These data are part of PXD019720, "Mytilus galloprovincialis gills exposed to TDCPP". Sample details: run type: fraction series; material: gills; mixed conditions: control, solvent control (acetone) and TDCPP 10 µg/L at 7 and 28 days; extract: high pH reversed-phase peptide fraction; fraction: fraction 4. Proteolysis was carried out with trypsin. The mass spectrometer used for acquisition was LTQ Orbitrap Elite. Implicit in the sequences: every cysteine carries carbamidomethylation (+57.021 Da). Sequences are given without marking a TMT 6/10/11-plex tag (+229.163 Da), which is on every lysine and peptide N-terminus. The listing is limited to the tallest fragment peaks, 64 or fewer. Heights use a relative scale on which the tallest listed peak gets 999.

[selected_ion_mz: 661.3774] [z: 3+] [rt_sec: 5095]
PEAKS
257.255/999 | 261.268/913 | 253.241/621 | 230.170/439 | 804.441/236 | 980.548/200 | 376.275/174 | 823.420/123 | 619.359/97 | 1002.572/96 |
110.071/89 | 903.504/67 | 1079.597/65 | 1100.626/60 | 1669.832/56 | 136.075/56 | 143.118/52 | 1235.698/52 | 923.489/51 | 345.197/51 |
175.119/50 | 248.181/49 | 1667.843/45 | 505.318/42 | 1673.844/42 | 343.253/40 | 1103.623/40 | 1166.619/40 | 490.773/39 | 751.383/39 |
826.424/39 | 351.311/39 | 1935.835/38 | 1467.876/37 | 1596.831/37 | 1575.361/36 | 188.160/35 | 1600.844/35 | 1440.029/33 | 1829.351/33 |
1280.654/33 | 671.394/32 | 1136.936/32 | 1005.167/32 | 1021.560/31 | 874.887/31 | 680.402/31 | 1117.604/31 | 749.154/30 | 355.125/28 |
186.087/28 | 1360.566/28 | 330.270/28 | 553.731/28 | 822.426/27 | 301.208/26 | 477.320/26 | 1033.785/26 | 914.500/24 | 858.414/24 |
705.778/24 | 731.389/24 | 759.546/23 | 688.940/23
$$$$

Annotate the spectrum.
y1: 376.275
y2: 505.318
y3: 619.359
y5: 804.441
y6: 903.504
y7: 1002.572
y8: 1117.604
y9: 1280.654
b1: 345.197
b4: 980.548
b4^2: 490.773
b5: 1079.597
b7: 1235.698
imm Y: 136.075
whole tag: 230.170

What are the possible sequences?
DKYDVVGQNEK (0.99)

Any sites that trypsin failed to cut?
Count: 1. Location: after K2.

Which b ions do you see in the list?
b1, b4, b5 and b7.

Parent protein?
Uncharacterized protein (MGAL_10B061417, A0A8B6FDU5), residues 5 to 15.